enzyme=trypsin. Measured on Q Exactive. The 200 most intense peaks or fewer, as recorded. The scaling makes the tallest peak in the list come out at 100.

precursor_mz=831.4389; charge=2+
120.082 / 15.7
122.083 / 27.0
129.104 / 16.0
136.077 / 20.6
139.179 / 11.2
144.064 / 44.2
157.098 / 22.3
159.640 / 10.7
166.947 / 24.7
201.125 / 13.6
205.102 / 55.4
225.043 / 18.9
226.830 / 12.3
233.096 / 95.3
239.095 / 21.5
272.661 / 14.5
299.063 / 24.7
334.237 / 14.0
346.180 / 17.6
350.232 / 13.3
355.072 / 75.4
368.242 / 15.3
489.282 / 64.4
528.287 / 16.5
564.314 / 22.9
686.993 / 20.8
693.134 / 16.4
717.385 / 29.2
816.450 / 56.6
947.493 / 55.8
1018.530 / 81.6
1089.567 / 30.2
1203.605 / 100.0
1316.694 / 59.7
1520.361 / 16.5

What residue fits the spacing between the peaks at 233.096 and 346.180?
A residue mass of 113.084, that of leucine or isoleucine (L/I), matches the observed gap of 113.084.

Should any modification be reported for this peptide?
No, none.

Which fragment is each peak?
205.10 is a2; 233.10 is b2; 346.18 is b3; 489.28 is y5; 717.39 is y7; 816.45 is y8; 947.49 is y9; 1018.53 is y10; 1089.57 is y11; 1203.61 is y12; 1316.69 is y13

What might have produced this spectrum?
TMILNAAMVLDSLGGR, 99%

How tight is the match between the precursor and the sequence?
Against the calculated m/z of 831.4393, the error is -0.5 ppm.

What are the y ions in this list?
y5, y7, y8, y9, y10, y11, y12 and y13.